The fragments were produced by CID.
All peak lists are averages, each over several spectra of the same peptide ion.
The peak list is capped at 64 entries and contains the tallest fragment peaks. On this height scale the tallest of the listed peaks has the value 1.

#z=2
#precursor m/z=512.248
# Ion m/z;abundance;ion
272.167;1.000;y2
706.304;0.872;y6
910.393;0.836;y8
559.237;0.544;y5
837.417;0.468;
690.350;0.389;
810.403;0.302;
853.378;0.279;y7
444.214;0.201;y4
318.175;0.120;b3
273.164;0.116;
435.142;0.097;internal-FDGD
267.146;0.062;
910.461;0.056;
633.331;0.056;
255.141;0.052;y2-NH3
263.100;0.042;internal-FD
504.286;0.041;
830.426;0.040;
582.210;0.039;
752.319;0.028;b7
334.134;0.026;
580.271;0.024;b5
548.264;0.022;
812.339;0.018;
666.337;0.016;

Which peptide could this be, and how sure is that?
1) LGFFDGDPR (99%)

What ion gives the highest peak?
m/z 272.167: y2, the last 2 residues (PR), charge 1+.

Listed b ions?
b3, b5 and b7.

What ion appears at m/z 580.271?
The signal at m/z 580.271 corresponds to b5, namely the first 5 residues (LGFFD), charge 1+.

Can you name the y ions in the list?
y2, y4, y5, y6, y7 and y8.